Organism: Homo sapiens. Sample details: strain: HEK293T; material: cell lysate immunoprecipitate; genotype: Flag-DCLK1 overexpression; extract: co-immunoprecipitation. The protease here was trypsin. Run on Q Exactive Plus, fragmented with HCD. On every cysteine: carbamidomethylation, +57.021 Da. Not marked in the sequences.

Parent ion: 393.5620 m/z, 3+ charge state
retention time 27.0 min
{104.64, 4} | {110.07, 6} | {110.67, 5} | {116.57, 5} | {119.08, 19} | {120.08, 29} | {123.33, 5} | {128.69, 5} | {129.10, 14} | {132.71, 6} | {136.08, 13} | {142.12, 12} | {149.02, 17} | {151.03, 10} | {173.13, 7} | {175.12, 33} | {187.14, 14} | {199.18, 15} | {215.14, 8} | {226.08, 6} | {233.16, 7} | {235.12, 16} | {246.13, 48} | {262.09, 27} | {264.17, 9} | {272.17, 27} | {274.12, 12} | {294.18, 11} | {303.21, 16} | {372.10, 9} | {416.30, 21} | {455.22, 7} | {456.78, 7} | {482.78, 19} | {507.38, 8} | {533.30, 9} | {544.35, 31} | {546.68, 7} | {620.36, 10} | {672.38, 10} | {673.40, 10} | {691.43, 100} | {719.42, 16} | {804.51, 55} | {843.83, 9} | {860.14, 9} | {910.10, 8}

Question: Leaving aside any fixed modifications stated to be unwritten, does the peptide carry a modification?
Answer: No, nothing to report.

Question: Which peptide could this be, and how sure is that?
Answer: LTCLFQIKR (secure)

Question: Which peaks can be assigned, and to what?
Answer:
- 175.12: y1 +R
- 303.21: y2 +K
- 416.30: y3 +I
- 544.35: y4 +Q
- 691.43: y5 +F
- 804.51: y6 +L
- 482.78: y7++ +C
- 533.30: y8++ +T
- 215.14: b2 +LT
- 264.17: y4-NH3++
- 187.14: a2
- 246.13: internal CL-CO
- 262.09: internal TC
- 274.12: internal CL
- 120.08: immonium F